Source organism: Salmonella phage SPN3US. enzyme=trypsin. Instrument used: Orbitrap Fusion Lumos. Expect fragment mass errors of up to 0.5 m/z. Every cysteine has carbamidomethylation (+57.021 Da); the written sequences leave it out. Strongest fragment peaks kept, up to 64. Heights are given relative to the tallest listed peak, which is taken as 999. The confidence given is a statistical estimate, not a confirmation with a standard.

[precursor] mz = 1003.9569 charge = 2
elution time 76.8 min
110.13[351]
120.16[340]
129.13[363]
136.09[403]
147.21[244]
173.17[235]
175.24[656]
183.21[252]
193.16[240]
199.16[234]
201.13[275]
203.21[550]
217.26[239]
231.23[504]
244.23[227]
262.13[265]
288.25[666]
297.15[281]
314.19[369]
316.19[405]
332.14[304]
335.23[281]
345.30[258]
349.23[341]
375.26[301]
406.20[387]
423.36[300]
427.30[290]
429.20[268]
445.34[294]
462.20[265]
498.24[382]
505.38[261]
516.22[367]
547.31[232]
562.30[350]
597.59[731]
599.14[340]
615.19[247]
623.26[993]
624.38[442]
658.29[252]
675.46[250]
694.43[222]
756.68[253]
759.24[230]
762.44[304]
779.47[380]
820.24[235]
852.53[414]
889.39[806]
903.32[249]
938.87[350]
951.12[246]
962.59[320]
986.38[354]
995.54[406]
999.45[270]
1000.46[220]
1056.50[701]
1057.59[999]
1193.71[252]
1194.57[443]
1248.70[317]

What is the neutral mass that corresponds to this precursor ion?
Taking the proton mass 1.00728 off the m/z and then multiplying by 2 gives 2005.899 Da.

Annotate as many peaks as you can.
y1 +R: 175.24
y3 +TV: 375.26
y7: 852.53
y8 +F: 999.45
y9 +G: 1056.50
y10 +H: 1193.71
y10^2: 597.59
y16^2: 938.87
b2 +MV: 231.23
b3 +G: 288.25
y4-17: 505.38
a2: 203.21
imm. H: 110.13
imm. F: 120.16
imm. Y: 136.09
y8 isotope: 1000.46

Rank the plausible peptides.
MVGYSFEHGFNDTFTVR - confident

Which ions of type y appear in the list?
y1, y3, y7, y8, y9, y10 and y16.

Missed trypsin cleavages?
Missed sites: 0.

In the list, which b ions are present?
b2 and b3.